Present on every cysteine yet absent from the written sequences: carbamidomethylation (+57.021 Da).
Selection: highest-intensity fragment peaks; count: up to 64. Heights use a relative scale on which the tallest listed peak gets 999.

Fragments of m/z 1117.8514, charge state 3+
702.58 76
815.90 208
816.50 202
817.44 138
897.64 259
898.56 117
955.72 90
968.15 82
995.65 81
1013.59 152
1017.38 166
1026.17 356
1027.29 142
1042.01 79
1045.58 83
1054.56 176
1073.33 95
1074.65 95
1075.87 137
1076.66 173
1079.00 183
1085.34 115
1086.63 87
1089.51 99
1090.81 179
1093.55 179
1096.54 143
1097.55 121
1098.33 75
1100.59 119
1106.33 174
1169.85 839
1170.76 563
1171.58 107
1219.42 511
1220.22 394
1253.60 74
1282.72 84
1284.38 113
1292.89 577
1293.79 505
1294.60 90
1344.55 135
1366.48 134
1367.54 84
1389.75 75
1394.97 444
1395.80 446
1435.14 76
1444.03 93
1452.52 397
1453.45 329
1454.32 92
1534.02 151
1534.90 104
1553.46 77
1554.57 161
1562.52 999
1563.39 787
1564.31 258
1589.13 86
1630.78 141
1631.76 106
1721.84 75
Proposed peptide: VQGYDGFFVTSVEQ(+0.98)YPELSDSANNIHFMR
Chance of being right: 70%
Could also be: VQGYDGFFVTSVEQYPELSDSAN(+0.98)NIHFMR - 10%
The peaks do not settle the modification site.
Fragment annotation (top candidate):
702.58 76 unassigned
815.90 208 y14^2
816.50 202 unassigned
817.44 138 unassigned
897.64 259 y15^2
898.56 117 unassigned
955.72 90 unassigned
968.15 82 unassigned
995.65 81 unassigned
1013.59 152 b9
1017.38 166 unassigned
1026.17 356 y17^2
1027.29 142 unassigned
1042.01 79 unassigned
1045.58 83 unassigned
1054.56 176 unassigned
1073.33 95 unassigned
1074.65 95 b19^2
1075.87 137 y18^2
1076.66 173 unassigned
1079.00 183 unassigned
1085.34 115 unassigned
1086.63 87 unassigned
1089.51 99 y9
1090.81 179 unassigned
1093.55 179 unassigned
1096.54 143 b10-18
1097.55 121 b10-18 isotope
1098.33 75 unassigned
1100.59 119 unassigned
1106.33 174 unassigned
1169.85 839 y20^2
1170.76 563 unassigned
1171.58 107 unassigned
1219.42 511 y21^2
1220.22 394 unassigned
1253.60 74 unassigned
1282.72 84 unassigned
1284.38 113 unassigned
1292.89 577 y22^2
1293.79 505 unassigned
1294.60 90 unassigned
1344.55 135 unassigned
1366.48 134 unassigned
1367.54 84 unassigned
1389.75 75 unassigned
1394.97 444 y24^2
1395.80 446 unassigned
1435.14 76 unassigned
1444.03 93 unassigned
1452.52 397 y25^2
1453.45 329 unassigned
1454.32 92 unassigned
1534.02 151 unassigned
1534.90 104 unassigned
1553.46 77 unassigned
1554.57 161 unassigned
1562.52 999 y27^2
1563.39 787 unassigned
1564.31 258 unassigned
1589.13 86 b28^2
1630.78 141 y14
1631.76 106 y14 isotope
1721.84 75 b15

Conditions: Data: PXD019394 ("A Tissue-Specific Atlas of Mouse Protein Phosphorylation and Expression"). The sample originates from Mus musculus. Conditions of this sample: run type: fraction series; material: brain; extract: whole proteome, in-gel tryptic digest; fraction: 2. The proteins were cleaved with trypsin. These are CID spectra acquired on LTQ Orbitrap. Fragment tolerance: 0.5 m/z.